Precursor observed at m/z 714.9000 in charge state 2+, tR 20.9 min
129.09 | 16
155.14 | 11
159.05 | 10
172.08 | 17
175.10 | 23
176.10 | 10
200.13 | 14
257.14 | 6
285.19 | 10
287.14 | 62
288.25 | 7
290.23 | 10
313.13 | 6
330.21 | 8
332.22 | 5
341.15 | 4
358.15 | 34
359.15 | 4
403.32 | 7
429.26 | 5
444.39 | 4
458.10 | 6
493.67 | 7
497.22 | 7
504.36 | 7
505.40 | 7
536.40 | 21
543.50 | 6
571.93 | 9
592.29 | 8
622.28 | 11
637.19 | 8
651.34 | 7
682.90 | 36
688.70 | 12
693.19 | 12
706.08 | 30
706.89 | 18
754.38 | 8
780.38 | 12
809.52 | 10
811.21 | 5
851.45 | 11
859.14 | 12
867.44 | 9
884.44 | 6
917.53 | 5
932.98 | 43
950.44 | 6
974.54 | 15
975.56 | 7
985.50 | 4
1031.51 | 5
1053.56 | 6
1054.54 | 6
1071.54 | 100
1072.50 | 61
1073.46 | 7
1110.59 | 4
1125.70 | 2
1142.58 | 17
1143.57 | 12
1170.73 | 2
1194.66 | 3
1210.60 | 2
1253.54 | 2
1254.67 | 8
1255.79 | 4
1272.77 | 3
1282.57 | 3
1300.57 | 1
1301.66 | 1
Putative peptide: QSAALTNIERGLR
Reliability: favoured, 75%
Neutral mass: 1427.785 Da
Interpreted peaks:
- 175.10: y1+
- 287.14: b3+
- 330.21: a4+
- 341.15: b4-NH3+
- 358.15: b4+
- 359.15: b4+ isotope
- 429.26: y7++
- 536.40: y9++
- 571.93: y10++
- 706.08: precursor-H2O++
- 1053.56: y9-H2O+
- 1054.54: y9-NH3+
- 1071.54: y9+
- 1072.50: y9+ isotope
- 1125.70: y10-NH3+
- 1142.58: y10+
- 1143.57: y10+ isotope
- 1254.67: b12+
- 1255.79: b12+ isotope

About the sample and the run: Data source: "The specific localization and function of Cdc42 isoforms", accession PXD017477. The sample was prepared from Homo sapiens. Experimental condition: strain: HEK; material: cell lysate; extract: GFP-Trap immunoprecipitation, on-bead trypsin/LysC digest; time: 2 days after transfection. The proteins had been digested by trypsin. Precursors were fragmented using HCD; instrument: Orbitrap Fusion. MS2 resolution: low (0.5 m/z tolerance).